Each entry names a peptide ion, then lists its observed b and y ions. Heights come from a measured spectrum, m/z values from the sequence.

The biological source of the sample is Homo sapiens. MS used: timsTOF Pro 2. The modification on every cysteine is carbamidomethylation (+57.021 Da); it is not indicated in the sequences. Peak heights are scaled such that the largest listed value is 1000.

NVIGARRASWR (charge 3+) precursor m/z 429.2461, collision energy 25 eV
<peaks>
x 214.119; i 145; assignment b_2
x 327.203; i 96; assignment b_3
x 338.188; i 107; assignment y_5(2+)
x 361.198; i 56; assignment y_2
x 384.224; i 20; assignment b_4
x 384.235; i 146; assignment b_7(2+)
x 416.238; i 120; assignment y_6(2+)
x 419.754; i 106; assignment b_8(2+)
x 448.230; i 89; assignment y_3
x 451.757; i 158; assignment y_7(2+)
x 463.270; i 169; assignment b_9(2+)
x 480.268; i 369; assignment y_8(2+)
x 519.267; i 149; assignment y_4
x 536.810; i 1000; assignment y_9(2+)
x 556.310; i 91; assignment b_10(2+)
x 586.344; i 108; assignment y_10(2+)
x 675.369; i 84; assignment y_5
</peaks>

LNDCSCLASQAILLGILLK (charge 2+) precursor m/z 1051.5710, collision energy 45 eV
<peaks>
x 343.161; i 687; assignment b_3
x 373.281; i 392; assignment y_3
x 486.365; i 494; assignment y_4
x 503.192; i 307; assignment b_4
x 543.386; i 1000; assignment y_5
x 590.224; i 512; assignment b_5
x 656.471; i 765; assignment y_6
x 750.255; i 717; assignment b_6
x 769.555; i 157; assignment y_7
x 863.339; i 211; assignment b_7
x 882.639; i 253; assignment y_8
x 934.376; i 380; assignment b_8
x 953.676; i 548; assignment y_9
x 1021.408; i 554; assignment b_9
x 1081.734; i 482; assignment y_10
x 1149.466; i 235; assignment b_10
x 1168.766; i 506; assignment y_11
x 1220.503; i 289; assignment b_11
x 1239.803; i 759; assignment y_12
x 1333.588; i 446; assignment b_12
x 1352.888; i 313; assignment y_13
x 1446.672; i 277; assignment b_13
x 1512.918; i 247; assignment y_14
x 1559.756; i 458; assignment b_14
x 1616.777; i 247; assignment b_15
</peaks>

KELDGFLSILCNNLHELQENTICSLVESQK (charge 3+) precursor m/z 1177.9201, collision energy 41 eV
<peaks>
x 362.203; i 707; assignment y_3
x 486.256; i 871; assignment b_4
x 491.246; i 828; assignment y_4
x 543.277; i 224; assignment b_5
x 590.314; i 543; assignment y_5
x 999.012; i 198; assignment b_17(2+)
x 1127.562; i 448; assignment b_19(2+)
x 1184.584; i 612; assignment b_20(2+)
x 1278.636; i 1000; assignment y_11
x 1365.165; i 509; assignment y_23(2+)
x 1407.678; i 371; assignment y_12
</peaks>

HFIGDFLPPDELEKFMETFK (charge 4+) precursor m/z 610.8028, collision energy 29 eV
<peaks>
x 570.267; i 828; assignment b_5
x 717.336; i 946; assignment b_6
x 757.366; i 796; assignment y_12(2+)
x 805.892; i 1000; assignment y_13(2+)
x 830.420; i 677; assignment b_7
</peaks>